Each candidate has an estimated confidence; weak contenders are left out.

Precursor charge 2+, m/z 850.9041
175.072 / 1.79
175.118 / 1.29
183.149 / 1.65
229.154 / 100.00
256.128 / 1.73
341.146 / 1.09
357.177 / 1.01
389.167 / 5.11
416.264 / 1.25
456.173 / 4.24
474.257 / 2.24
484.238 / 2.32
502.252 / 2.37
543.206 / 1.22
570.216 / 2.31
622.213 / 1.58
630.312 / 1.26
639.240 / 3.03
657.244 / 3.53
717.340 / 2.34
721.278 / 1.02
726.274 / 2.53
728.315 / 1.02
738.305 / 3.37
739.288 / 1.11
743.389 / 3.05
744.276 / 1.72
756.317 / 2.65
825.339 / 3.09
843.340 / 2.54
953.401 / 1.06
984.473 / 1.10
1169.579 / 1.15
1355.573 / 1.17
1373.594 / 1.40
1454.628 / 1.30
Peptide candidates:
  SSVDIQSPEGGDNSVPL (90%)
Molecular formula: C70H113N19O30
Share of listed intensity explained: 78%
Protein: Glycophorin-A (Gypa, P14220)
Position in protein: 138-154
Taxon: Mus musculus
Fragment ions:
- 229.154: y2
- 984.473: y10
- 175.072: b2
- 389.167: b4
- 502.252: b5
- 630.312: b6
- 717.340: b7
- 1373.594: b14
- 256.128: b3-18
- 484.238: b5-18
- 1355.573: b14-18
- 1454.628: b15-18
- 474.257: a5
- 341.146: internal PEGG
- 357.177: internal DIQ
- 456.173: internal PEGGD
- 570.216: internal PEGGDN

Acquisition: Sample organism: Mus musculus. Enzyme: trypsin.